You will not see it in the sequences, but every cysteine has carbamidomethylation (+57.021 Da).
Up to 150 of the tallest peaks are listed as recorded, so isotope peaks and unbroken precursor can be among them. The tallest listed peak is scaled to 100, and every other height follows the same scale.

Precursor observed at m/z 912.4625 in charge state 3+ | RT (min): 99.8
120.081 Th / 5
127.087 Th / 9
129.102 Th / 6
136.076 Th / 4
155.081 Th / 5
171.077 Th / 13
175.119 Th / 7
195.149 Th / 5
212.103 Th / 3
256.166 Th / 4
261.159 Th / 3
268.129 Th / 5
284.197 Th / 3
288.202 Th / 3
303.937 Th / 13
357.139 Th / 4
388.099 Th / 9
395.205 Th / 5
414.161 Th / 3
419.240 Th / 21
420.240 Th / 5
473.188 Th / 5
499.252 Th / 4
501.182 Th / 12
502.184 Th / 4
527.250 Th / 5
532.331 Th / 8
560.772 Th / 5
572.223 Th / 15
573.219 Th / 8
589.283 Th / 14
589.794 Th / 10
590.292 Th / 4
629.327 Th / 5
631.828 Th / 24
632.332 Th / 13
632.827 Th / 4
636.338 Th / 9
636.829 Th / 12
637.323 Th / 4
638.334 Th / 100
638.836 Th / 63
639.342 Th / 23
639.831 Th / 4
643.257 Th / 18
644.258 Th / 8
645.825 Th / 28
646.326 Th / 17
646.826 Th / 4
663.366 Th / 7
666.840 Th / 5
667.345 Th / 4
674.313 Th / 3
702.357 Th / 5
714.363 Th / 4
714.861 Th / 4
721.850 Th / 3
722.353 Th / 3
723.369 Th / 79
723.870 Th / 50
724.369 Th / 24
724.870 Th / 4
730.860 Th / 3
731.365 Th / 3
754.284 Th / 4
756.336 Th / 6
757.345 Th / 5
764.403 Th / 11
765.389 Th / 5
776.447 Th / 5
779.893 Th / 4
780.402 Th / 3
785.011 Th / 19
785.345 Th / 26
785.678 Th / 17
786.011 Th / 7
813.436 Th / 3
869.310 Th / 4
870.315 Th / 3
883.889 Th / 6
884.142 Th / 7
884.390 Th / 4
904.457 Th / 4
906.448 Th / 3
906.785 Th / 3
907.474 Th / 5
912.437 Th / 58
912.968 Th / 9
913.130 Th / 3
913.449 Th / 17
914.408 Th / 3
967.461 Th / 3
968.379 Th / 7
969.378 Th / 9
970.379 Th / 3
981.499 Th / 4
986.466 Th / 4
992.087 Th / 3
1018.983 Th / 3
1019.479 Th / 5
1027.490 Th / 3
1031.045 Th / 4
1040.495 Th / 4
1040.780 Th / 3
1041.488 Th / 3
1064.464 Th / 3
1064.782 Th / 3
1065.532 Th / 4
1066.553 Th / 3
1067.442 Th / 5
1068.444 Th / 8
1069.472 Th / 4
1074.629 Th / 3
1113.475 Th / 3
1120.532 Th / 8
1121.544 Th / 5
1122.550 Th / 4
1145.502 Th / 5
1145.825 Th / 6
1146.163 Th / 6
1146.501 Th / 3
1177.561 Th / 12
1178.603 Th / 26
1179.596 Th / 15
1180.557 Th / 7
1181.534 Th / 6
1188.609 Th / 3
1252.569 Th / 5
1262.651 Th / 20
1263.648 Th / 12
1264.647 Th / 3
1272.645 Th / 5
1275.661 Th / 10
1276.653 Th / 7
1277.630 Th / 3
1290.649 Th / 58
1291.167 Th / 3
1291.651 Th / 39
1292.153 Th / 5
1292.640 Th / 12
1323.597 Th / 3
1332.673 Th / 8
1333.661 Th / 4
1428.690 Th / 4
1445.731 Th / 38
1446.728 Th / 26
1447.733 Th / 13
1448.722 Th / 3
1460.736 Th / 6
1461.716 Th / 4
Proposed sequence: GPP[+15.9949]GRP[+15.9949]GLP[+15.9949]GADGLP[+15.9949]GPP[+15.9949]GTMLMLPFR
Match probability: 60%
Could also be: GP[+15.9949]PGRP[+15.9949]GLP[+15.9949]GADGLP[+15.9949]GPP[+15.9949]GTMLMLPFR [5%]; anything else [35%]
Positional isomers that this scan does not fully resolve.
Ion assignments (top candidate):
- y1, 175.12
- y3, 419.24
- y4, 532.33
- y5, 663.37
- y6, 776.45
- y10, 1178.60
- y11, 1275.66
- y11++, 638.33
- y12, 1332.67
- y12++, 666.84
- y13, 1445.73
- y13++, 723.37
- y25++, 1291.17
- b2, 155.08
- b3, 268.13
- b8, 764.40
- b12, 1120.53
- b12++, 560.77
- b13, 1177.56
- b13++, 589.28
- b14, 1290.65
- b14++, 645.83
- b15++, 702.36
- b16++, 730.86
- y11-H2O++, 629.33
- y13-NH3, 1428.69
- y13-H2O++, 714.36
- b14-H2O, 1272.65
- b14-H2O++, 636.83
- b14-NH3++, 637.32
- b16-H2O++, 721.85
- a2, 127.09
- a14, 1262.65
- p-H2O+++, 906.45
- internal-P[+15.9949]G, 171.08
- internal-P[+15.9949]GAD, 357.14
- internal-P[+15.9949]GADG, 414.16
- internal-P[+15.9949]GADGL, 527.25
- imm(F), 120.08
- y3 iso1, 420.24
- y11++ iso1, 638.84
- y11++ iso2, 639.34
- b14++ iso1, 646.33
- b14++ iso2, 646.83
- y12++ iso1, 667.35
- y13-H2O++ iso1, 714.86
- b16-H2O++ iso1, 722.35
- y13++ iso1, 723.87
- y13++ iso2, 724.37
- y13++ iso3, 724.87
- b16++ iso1, 731.37
- p-H2O+++ iso1, 906.79
- b12 iso1, 1121.54
- b12 iso2, 1122.55
- a14 iso1, 1263.65
- a14 iso2, 1264.65
- y11 iso1, 1276.65
- b14 iso1, 1291.65
- y13 iso1, 1446.73
- y13 iso2, 1447.73

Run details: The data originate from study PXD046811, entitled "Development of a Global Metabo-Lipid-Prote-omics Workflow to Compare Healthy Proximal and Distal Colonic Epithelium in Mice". Sample source (organism): Mus musculus. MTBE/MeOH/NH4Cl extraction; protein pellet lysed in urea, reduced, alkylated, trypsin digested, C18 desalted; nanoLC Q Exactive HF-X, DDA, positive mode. The digesting enzyme was trypsin. MS/MS on Q Exactive HF-X, fragmentation by HCD.